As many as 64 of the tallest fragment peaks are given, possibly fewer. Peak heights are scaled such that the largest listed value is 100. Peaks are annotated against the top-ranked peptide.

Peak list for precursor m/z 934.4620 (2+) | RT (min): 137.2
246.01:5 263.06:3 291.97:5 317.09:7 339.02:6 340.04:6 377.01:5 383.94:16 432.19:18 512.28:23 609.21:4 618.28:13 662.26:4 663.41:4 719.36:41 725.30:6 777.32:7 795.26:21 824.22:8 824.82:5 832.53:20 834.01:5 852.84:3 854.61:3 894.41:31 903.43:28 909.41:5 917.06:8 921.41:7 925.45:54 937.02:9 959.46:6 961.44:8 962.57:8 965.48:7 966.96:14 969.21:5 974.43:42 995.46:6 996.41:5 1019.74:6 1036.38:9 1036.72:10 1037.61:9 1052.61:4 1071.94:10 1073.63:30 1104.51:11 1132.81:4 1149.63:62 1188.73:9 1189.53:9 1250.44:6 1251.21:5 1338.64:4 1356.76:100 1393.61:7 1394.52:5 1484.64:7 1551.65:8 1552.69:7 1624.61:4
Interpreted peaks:
* 246.01 = y2 +AR
* 317.09 = y3 +A
* 432.19 = y4 +D
* 618.28 = y5 +W
* 719.36 = y6 +T
* 832.53 = y7 +L
* 903.43 = y8 +A
* 974.43 = y9 +A
* 1073.63 = y10 +V
* 1188.73 = y11 +D
* 1356.76 = y13 +PA
* 1484.64 = y14 +Q
* 852.84 = y16++ +GY
* 383.94 = b3 +YGY
* 512.28 = b4 +Q
* 609.21 = b5 +P
* 795.26 = b7 +AD
* 894.41 = b8 +V
* 965.48 = b9 +A
* 1036.72 = b10 +A
* 1149.63 = b11 +L
* 1250.44 = b12 +T
* 1551.65 = b14 +WD
* 1338.64 = y13-H2O
* 662.26 = b6-H2O
* 777.32 = b7-H2O
* 925.45 = precursor-H2O++
* 1552.69 = b14 13C
Putative peptide: YGYQPADVAALTWDAAR (very strong, 99%)
Mods: none | Chemical formula: C85H122N22O26 | Explained intensity: 73% | Cleavages seen: 14 of 16 | Protein match: Extracellular ligand-binding receptor (dsmv_2815, S7UY30) | Order taken from the database: G2-Y3, A16-R17

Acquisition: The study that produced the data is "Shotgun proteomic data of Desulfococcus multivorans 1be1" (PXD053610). Organism of origin: Desulfococcus multivorans DSM 2059. Proteogenomic study of how Desulfobacteraceae sulfate-reducing bacteria achieve nutritional versatility. Desulfococcus multivorans 1be1 was grown on many single substrates (17 conditions), and whole-cell soluble proteomes from three biological replicates per substrate were profiled by shotgun LC-MS/MS to find substrate-specific and constitutive proteins. Sample conditions: strain: 1be1 (DSM 2059); material: cells; extract: whole-cell lysate, tryptic digest (soluble proteins, shotgun). Proteins were proteolysed with trypsin. The spectra were recorded on Bruker Daltonics amaZon series. Fragments were measured at unit resolution, so match them within 0.5 m/z.